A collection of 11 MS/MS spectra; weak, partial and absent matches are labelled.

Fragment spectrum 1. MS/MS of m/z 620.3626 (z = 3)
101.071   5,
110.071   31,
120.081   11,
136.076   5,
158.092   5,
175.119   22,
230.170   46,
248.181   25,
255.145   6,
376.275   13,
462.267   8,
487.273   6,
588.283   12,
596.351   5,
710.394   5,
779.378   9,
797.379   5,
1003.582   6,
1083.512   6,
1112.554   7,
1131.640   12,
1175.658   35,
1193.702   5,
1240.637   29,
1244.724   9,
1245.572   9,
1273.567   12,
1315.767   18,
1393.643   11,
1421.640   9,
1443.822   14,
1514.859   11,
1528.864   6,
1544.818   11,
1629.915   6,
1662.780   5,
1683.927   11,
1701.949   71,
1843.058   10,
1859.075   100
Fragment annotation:
175.119,y1 +R
1528.864,y12
1003.582,b5
1131.640,b6 +Q
1244.724,b7 +L
1315.767,b8 +A
1443.822,b9 +Q
1514.859,b10 +A
158.092,y1-NH3
1859.075,parent
101.071,immonium Q
230.170,cleaved tag
Peptide matches: {"[+229.1629]-TGEK[+229.1629]EQLAQAVAR": "99%"}

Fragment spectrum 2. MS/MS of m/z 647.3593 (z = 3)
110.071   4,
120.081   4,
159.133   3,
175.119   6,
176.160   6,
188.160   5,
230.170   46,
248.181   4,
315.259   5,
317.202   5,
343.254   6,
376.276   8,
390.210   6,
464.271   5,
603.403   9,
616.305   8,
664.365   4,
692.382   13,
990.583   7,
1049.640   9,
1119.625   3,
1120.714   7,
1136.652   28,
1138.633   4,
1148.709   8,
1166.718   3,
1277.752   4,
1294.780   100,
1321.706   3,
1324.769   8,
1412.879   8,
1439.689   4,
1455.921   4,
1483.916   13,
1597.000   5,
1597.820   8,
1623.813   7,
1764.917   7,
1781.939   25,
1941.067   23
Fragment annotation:
175.119,y1 +R
390.210,y4 +AGS
616.305,y6 +PE
1321.706,y10
1597.820,y12 +FE
343.254,b1 +[+229.1629]-I
1324.769,b7
315.259,a1
120.081,immonium F
230.170,cleaved tag
Peptide matches: {"[+229.1629]-IFENSFK[+229.1629]PEAGSR": "80%"}

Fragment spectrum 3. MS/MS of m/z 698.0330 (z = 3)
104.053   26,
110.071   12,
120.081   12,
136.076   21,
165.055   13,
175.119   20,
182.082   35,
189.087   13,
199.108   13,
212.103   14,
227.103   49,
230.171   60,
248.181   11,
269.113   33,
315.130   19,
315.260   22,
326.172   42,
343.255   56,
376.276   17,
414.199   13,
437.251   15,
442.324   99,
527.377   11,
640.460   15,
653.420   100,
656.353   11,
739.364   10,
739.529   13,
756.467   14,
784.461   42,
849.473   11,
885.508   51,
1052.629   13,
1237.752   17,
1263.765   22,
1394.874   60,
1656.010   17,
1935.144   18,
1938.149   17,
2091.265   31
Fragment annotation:
182.082,y1 +Y
269.113,y2 +S
343.255,b1 +[+229.1629]-L
442.324,b2 +V
653.420,b4 +PN
784.461,b5 +M
885.508,b6 +T
315.260,a1
756.467,a5
189.087,TS internal
199.108,TP internal
212.103,PN internal
227.103,PE internal
315.130,GEQ internal
326.172,PEV internal
414.199,VGEQ internal
104.053,immonium M
136.076,immonium Y
230.171,cleaved tag
Peptide matches: {"[+229.1629]-LVPNMTPEVVGEQVTSY": "90%"}

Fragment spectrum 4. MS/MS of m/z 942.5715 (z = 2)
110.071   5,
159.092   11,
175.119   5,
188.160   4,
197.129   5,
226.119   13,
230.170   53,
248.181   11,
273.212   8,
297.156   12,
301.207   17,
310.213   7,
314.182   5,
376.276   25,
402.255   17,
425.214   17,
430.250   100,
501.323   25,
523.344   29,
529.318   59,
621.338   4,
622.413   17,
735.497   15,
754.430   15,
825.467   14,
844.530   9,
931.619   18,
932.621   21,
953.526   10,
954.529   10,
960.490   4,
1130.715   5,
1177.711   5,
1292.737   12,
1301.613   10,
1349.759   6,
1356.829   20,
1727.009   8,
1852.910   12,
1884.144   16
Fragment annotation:
376.276,y1 +K[+229.1629]
523.344,y2 +F
622.413,y3 +V
735.497,y4 +L
931.619,y6 +PV
1130.715,y8 +AQ
301.207,b1 +[+229.1629]-A
430.250,b2 +E
529.318,b3 +V
754.430,b5 +PQ
825.467,b6 +A
953.526,b7 +Q
273.212,a1
402.255,a2
501.323,a3
1884.144,parent
197.129,VP internal
226.119,PQ internal
297.156,PQA internal
310.213,PVL internal
425.214,PQAQ internal
621.338,PQAQPV internal
230.170,cleaved tag
954.529,b7 13C
Peptide matches: {"[+229.1629]-AEVPQAQPVLVFK[+229.1629]": "99%"}

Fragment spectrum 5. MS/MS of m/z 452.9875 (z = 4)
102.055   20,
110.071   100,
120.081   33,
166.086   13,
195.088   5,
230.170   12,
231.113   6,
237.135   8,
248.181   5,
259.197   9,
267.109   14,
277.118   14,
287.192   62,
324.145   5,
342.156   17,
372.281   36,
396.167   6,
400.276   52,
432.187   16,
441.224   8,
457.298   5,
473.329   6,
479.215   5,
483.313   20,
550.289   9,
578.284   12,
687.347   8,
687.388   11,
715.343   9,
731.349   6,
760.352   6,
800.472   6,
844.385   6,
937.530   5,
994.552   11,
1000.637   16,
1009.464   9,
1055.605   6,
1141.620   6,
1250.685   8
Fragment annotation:
166.086,y1 +F
432.187,y3 +HE
1009.464,y8
287.192,b1 +[+229.1629]-G
400.276,b2 +L
687.388,b5 +TEG
800.472,b6 +L
937.530,b7 +H
994.552,b8 +G
1141.620,b9 +F
277.118,y2-H2O
483.313,b3-H2O
259.197,a1
372.281,a2
473.329,a3
195.088,HG internal
237.135,HV internal
267.109,HE internal
342.156,HGF internal
441.224,GFHV internal
479.215,HGFH internal
102.055,immonium E
110.071,immonium H
120.081,immonium F
230.170,cleaved tag
Peptide matches: {"[+229.1629]-GLTEGLHGFHVHEF": "99%"}

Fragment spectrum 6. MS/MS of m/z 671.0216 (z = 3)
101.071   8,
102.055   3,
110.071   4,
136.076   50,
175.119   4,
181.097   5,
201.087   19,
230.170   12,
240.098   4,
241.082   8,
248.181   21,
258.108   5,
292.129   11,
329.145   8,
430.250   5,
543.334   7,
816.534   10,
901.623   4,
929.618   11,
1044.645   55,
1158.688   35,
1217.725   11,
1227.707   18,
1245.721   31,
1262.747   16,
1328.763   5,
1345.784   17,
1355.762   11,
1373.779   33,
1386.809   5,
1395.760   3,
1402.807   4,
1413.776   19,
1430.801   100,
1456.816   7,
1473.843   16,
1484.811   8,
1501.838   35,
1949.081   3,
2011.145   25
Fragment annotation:
816.534,b3 +[+229.1629]-K[+229.1629]QT
929.618,b4 +I
1044.645,b5 +D
1158.688,b6 +N
1245.721,b7 +S
1373.779,b8 +Q
1430.801,b9 +G
1501.838,b10 +A
201.087,y2-H2O
329.145,y3-H2O
1227.707,b7-H2O
1355.762,b8-H2O
1413.776,b9-NH3
1484.811,b10-NH3
901.623,a4
1217.725,a7
1345.784,a8
1402.807,a9
1473.843,a10
240.098,QE-H2O internal
258.108,QE internal
292.129,YQ internal
101.071,immonium Q
102.055,immonium E
136.076,immonium Y
230.170,cleaved tag
Peptide matches: {"[+229.1629]-K[+229.1629]QTIDNSQGAYQEA": "99%"}

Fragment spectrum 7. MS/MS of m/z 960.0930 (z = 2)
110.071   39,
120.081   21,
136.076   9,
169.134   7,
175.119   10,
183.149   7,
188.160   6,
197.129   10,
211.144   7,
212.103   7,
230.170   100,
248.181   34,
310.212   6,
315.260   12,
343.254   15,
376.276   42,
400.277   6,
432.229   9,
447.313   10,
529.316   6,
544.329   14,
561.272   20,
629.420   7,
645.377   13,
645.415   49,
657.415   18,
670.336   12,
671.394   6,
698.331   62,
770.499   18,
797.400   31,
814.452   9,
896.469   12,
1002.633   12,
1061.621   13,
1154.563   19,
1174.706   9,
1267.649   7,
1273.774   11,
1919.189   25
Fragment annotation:
376.276,y1 +K[+229.1629]
447.313,y2 +A
645.415,y4 +PT
343.254,b1 +[+229.1629]-L
400.277,b2 +G
544.329,b4 +GS
657.415,b5 +L
770.499,b6 +L
1061.621,b9 +FGS
1174.706,b10 +L
1273.774,b11 +V
315.260,a1
629.420,a5
310.212,LVP internal
120.081,immonium F
230.170,cleaved tag
Peptide matches: {"[+229.1629]-LGGSLLFGSLVPTAK[+229.1629] with an M+1 precursor": "99%"}

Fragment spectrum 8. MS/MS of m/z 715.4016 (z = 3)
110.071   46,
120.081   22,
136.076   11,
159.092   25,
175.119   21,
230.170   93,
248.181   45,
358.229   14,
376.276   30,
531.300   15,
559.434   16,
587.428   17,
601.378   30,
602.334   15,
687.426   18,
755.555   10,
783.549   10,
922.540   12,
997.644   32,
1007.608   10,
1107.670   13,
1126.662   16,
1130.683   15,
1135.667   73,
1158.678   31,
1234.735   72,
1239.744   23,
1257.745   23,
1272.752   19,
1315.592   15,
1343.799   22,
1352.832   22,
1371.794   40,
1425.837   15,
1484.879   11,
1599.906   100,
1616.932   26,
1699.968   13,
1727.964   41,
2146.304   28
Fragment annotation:
587.428,b1 +[+229.1629]-K[+229.1629]
1007.608,b4 +AYW
1135.667,b5 +Q
1234.735,b6 +V
1371.794,b7 +H
1484.879,b8 +L
1599.906,b9 +D
1727.964,b10 +Q
559.434,a1
1107.670,a5
1343.799,a7
1699.968,a10
110.071,immonium H
136.076,immonium Y
159.092,immonium W
230.170,cleaved tag
Peptide matches: {"[+229.1629]-K[+229.1629]AYWQVHLDQVEVA": "98%"}

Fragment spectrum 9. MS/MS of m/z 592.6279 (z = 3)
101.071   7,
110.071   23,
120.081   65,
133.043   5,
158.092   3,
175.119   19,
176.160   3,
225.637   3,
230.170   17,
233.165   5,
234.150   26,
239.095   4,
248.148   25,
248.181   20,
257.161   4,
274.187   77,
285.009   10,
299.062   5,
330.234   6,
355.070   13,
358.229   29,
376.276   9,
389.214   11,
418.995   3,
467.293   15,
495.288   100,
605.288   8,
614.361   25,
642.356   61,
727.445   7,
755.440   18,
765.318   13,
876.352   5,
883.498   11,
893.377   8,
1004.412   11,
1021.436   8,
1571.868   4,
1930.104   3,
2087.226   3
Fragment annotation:
175.119,y1 +R
274.187,y2 +V
389.214,y3 +D
605.288,y5 +TD
765.318,y6 +C[+57.0215]
893.377,y7 +Q
1021.436,y8 +Q
358.229,b1 +[+229.1629]-Q
495.288,b2 +H
248.148,b2++
642.356,b3 +F
755.440,b4 +I
883.498,b5 +Q
158.092,y1-NH3
257.161,y2-NH3
876.352,y7-NH3
1004.412,y8-NH3
330.234,a1
467.293,a2
614.361,a3
727.445,a4
101.071,immonium Q
110.071,immonium H
120.081,immonium F
133.043,immonium C(cam)
230.170,cleaved tag
Peptide matches: {"[+229.1629]-QHFIQQC[+57.0215]TDDVR": "99%"}

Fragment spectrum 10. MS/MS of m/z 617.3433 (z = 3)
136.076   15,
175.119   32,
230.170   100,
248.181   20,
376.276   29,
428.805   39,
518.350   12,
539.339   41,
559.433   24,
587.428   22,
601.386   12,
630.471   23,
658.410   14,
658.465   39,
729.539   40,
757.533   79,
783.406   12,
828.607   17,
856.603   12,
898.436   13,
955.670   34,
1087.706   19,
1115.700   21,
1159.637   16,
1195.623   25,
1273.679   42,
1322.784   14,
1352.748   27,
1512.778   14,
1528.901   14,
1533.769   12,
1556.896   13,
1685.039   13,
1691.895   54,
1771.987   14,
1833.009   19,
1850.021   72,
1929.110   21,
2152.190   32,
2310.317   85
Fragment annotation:
175.119,y1 +R
587.428,b1 +[+229.1629]-K[+229.1629]
1159.637,b6
1273.679,b7 +N
559.433,a1
1850.021,parent
230.170,cleaved tag
Peptide matches: {"[+229.1629]-K[+229.1629]EEAENNLAAFR": "45%"}

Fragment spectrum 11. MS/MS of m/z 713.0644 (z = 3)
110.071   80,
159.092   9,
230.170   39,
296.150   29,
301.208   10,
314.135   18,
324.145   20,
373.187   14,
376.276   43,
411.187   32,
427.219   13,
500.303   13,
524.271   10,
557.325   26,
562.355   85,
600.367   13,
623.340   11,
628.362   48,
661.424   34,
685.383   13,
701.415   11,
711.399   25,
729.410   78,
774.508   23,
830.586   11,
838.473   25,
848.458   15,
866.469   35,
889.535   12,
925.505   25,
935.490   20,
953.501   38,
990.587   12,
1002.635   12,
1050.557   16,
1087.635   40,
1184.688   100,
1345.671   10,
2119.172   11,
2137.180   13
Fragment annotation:
376.276,y1 +K[+229.1629]
562.355,y2 +W
661.424,y3 +V
774.508,y4 +L
889.535,y5 +D
990.587,y6 +T
1087.635,y7 +P
1184.688,y8 +P
301.208,b1 +[+229.1629]-A
500.303,b4 +AGA
557.325,b5 +G
628.362,b6 +A
729.410,b7 +T
866.469,b8 +H
953.501,b9 +S
1050.557,b10 +P
711.399,b7-H2O
848.458,b8-H2O
935.490,b9-H2O
1345.671,b13-H2O
600.367,a6
701.415,a7
838.473,a8
925.505,a9
2137.180,parent
314.135,PTD internal
411.187,PPTD internal
427.219,PTDL internal
524.271,PPTDL internal
623.340,PPTDLV internal
110.071,immonium H
159.092,immonium W
230.170,cleaved tag
Peptide matches: {"[+229.1629]-AAGAGATHSPPTDLVWK[+229.1629]": "99%"}

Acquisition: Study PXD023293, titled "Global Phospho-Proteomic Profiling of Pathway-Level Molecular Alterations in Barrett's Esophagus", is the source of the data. Origin (species): Homo sapiens. The protease here was trypsin. Analysis was carried out on Q Exactive HF-X. Fragments with a clear isotope pattern were recalculated as singly charged ions.